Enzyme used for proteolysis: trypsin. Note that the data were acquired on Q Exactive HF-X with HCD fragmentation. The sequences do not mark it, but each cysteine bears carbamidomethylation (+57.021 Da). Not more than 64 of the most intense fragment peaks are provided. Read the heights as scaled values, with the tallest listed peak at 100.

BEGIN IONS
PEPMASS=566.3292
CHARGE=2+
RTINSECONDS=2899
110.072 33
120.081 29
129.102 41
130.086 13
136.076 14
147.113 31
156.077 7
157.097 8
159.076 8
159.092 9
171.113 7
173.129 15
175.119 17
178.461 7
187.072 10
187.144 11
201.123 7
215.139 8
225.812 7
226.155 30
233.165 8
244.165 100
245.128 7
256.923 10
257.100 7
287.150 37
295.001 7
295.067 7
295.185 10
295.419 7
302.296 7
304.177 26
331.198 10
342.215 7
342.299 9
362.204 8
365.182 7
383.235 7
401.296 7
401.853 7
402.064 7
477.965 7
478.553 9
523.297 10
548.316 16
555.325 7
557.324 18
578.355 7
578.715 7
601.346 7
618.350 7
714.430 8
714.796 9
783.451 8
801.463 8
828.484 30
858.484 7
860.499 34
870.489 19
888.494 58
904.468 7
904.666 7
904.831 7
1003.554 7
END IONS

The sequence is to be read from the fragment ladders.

The precursor sits at m/z 566.3292 with charge 2+, so the neutral mass is 1130.644 Da.

Here is the y series, read from the C-terminus and starting from water plus a proton (19.018):
y1 147.113: +128.095 = K
y2 244.165: +97.052 = P
y3 331.198: +87.033 = S
y ion 618.350: +287.152 = a gap consistent with M + R
y ion 828.484: +210.134 = a gap consistent with L/I + P
Going from the last y ion to the whole peptide (MH+): 303.17 = a gap consistent with F + R

From the N-terminus, the b series, with one proton (1.007) as its origin:
b2 304.177: +303.170 = a gap consistent with F + R
b ion 601.346: +297.169 = a gap that this step does not resolve
b ion 714.430: +113.084 = L/I
b ion 801.463: +87.033 = S
b ion 888.494: +87.031 = S
Step from the final b ion to the whole peptide (MH+ - H2O): 225.15 = a gap consistent with K + P

Across the two ladders, b 601.346 to the complement of y 618.350: 87.04 = S

These steps get as far as <303.170><210.134>SLSSPK, leaving the gaps open. Leu and Ile weigh the same, so both are written L.

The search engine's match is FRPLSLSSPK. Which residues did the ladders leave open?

FR accounts for the 303.170 gap (calc. 303.170).
PL accounts for the 210.134 gap (calc. 210.137).
Whole peptide: calculated 1130.645 Da, measured 1130.644.

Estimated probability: 99%
Peak labels: imm F 120.081; y1-H2O 129.102; y1-NH3 130.086; y1 147.113; int(LS-CO) 173.129; int(LS) 201.123; y2-H2O 226.155; y2 244.165; b2-NH3 287.150; b2 304.177; y3 331.198; precursor-H2O++ 557.324; b5 601.346; y6 618.350; b6 714.430; b7-H2O 783.451; b7 801.463; y8 828.484; a8 860.499; b8-H2O 870.489; b8 888.494